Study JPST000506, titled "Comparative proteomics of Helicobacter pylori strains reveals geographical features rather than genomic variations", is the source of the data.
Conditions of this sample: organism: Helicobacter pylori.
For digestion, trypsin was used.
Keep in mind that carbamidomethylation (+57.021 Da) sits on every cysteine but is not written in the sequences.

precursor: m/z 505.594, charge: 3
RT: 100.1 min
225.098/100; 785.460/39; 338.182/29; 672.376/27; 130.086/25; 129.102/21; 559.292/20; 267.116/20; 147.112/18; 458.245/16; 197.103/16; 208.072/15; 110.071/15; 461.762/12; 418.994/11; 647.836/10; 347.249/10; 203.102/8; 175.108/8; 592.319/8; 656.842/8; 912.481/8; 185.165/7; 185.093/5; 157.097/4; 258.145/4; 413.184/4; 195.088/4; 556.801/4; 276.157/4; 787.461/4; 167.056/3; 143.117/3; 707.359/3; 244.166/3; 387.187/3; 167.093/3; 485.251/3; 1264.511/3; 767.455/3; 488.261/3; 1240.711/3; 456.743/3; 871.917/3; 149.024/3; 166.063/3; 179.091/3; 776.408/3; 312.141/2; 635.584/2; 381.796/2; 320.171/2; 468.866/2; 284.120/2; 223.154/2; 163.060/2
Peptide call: TTEATVHEIKEEK
Chance of being right: 0.99
Chemical formula: C64H107N17O25 | Calculated monoisotopic mass: 1513.7624 Da | Intensity explained: 34% | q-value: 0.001 | Protein: Chaperonin GroEL (groEL, P42383) | Protein positions: 513-525 | Organism: Helicobacter pylori
Matched peaks:
225.098/100 ?; 785.460/39 ?; 338.182/29 internal TVH; 672.376/27 ?; 130.086/25 y1-NH3; 129.102/21 y1-H2O; 559.292/20 ?; 267.116/20 ?; 147.112/18 y1; 458.245/16 ?; 197.103/16 ?; 208.072/15 ?; 110.071/15 immonium H; 461.762/12 ?; 418.994/11 ?; 647.836/10 y11-H2O²⁺; 347.249/10 ?; 203.102/8 b2; 175.108/8 a2; 592.319/8 y10²⁺; 656.842/8 y11²⁺; 912.481/8 y7; 185.165/7 ?; 185.093/5 b2-H2O; 157.097/4 ?; 258.145/4 y2-H2O; 413.184/4 ?; 195.088/4 ?; 556.801/4 y9²⁺; 276.157/4 y2; 787.461/4 ?; 167.056/3 ?; 143.117/3 ?; 707.359/3 y12²⁺; 244.166/3 ?; 387.187/3 y3-H2O; 167.093/3 ?; 485.251/3 ?; 1264.511/3 ?; 767.455/3 ?; 488.261/3 ?; 1240.711/3 ?; 456.743/3 y7²⁺; 871.917/3 ?; 149.024/3 ?; 166.063/3 ?; 179.091/3 ?; 776.408/3 ?; 312.141/2 ?; 635.584/2 ?; 381.796/2 ?; 320.171/2 internal TVH-H2O; 468.866/2 ?; 284.120/2 ?; 223.154/2 ?; 163.060/2 ?